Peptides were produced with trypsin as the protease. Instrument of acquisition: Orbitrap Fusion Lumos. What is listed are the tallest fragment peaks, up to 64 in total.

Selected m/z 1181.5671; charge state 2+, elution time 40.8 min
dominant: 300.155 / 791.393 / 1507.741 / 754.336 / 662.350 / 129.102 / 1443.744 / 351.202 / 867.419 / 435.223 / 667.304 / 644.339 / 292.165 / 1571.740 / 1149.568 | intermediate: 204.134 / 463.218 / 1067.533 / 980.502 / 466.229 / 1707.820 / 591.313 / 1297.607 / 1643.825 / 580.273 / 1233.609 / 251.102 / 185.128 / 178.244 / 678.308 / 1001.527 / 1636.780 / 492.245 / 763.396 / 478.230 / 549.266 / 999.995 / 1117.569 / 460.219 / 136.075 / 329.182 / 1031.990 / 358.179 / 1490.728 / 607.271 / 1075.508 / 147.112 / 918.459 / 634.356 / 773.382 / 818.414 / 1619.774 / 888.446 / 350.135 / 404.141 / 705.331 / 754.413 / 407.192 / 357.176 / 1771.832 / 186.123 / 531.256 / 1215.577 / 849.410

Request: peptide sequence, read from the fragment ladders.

The precursor ion at m/z 1181.5671 carries charge 2+, so its neutral mass is 2361.120 Da.

y series | from C-terminus | start H2O + H+ (19.018):
y1 147.112: +128.094 = K
y2 204.134: +57.022 = G
y3 351.202: +147.068 = F
y4 466.229: +115.027 = D
y5 580.273: +114.044 = N
y6 667.304: +87.031 = S
y7 754.336: +87.032 = S
y8 867.419: +113.083 = L/I
y9 980.502: +113.083 = L/I
y10 1067.533: +87.031 = S
y 1571.740: +504.207 = a gap, left open
y 1771.832: +200.092 = possibly A + E
End of the y ladder to MH+: 590.29 = a gap, left open

Here is the b series, read from the N-terminus and starting from a proton (1.007):
b2 185.128: +184.121 = possibly A + L/I
b3 300.155: +115.027 = D
b4 463.218: +163.063 = Y
b5 591.313: +128.095 = K
b6 662.350: +71.037 = A
b7 791.393: +129.043 = E
b8 888.446: +97.053 = P
b9 1001.527: +113.081 = L/I

Between the cleavages of b 1001.527 and y 1067.533, by the precursor mass: 294.07 = a mass that would fit M(+15.99) + M(+15.99)

These singly charged ions give only part of the sequence: <gap 184.121>DYKAEPL<gap 294.07>SLLSSNDFGK. L = Leu or Ile.

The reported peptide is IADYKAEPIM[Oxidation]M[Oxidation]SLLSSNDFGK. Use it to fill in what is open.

The gap of 184.121 is IA, calculated 184.121.
The gap of 294.07 is M[Oxidation]M[Oxidation], calculated 294.071.
Total: 2361.123 Da calculated, 2361.120 Da from the precursor.

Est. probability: 99%
Matched peaks:
y1+: 147.11
y2+: 204.13
y3+: 351.20
y4+: 466.23
y5+: 580.27
y6+: 667.30
y7+: 754.34
y8+: 867.42
y9+: 980.50
y10+: 1067.53
y14+: 1571.74
y16+: 1771.83
y18++: 1031.99
b2+: 185.13
b3+: 300.16
b4+: 463.22
b5+: 591.31
b6+: 662.35
b7+: 791.39
b8+: 888.45
b9+: 1001.53
y1-H2O+: 129.10
y2-H2O+: 186.12
y8-H2O+: 849.41
y12-CH4SO+: 1297.61
y14-CH4SO+: 1507.74
y15-CH4SO+: 1636.78
y16-CH4SO+: 1707.82
y18-CH4SO++: 1000.00
b6-H2O+: 644.34
b7-H2O+: 773.38
a4+: 435.22
a6+: 634.36
a7+: 763.40
parent-CH4SO++: 1149.57
internal YK: 292.17
internal KAE: 329.18
internal ADY: 350.14
internal PIM[Oxidation]: 358.18
internal SSND: 404.14
internal DYK: 407.19
internal ADYK: 478.23
internal YKAE: 492.25
internal PIM[Oxidation]M[Oxidation]SL: 705.33
imm(Y): 136.08